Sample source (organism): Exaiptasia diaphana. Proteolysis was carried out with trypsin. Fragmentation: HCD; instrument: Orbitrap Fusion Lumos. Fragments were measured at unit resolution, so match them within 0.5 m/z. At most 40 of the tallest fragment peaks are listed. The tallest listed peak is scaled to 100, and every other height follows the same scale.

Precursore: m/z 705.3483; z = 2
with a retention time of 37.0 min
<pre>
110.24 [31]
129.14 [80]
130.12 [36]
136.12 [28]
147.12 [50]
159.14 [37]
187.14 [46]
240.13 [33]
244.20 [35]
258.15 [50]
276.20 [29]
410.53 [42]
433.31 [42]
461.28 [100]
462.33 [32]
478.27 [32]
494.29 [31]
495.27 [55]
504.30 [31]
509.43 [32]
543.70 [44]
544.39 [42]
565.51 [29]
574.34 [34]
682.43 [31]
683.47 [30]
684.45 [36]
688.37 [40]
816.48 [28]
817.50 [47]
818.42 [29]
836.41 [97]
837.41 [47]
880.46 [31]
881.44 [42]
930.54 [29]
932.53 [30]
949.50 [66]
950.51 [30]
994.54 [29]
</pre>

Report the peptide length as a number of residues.
It has 13 residues.

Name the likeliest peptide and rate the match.
1) (-17.03)-QLVHLGGEDTTEK: high, 99%

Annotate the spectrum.
110.24 imm. H, 129.14 y1-H2O, 147.12 y1, 276.20 y2, 433.31 a4, 461.28 b4, 462.33 b4 isotope, 478.27 y4, 543.70 y10++, 574.34 b5, 688.37 b7, 817.50 b8, 836.41 y8, 837.41 y8 isotope, 932.53 b9, 949.50 y9, 950.51 y9 isotope

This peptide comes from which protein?
t-SNARE coiled-coil homology domain-containing protein (A0A913XEF1), residues 77 to 89.

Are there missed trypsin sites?
No.

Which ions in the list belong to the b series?
b4, b5, b7, b8 and b9.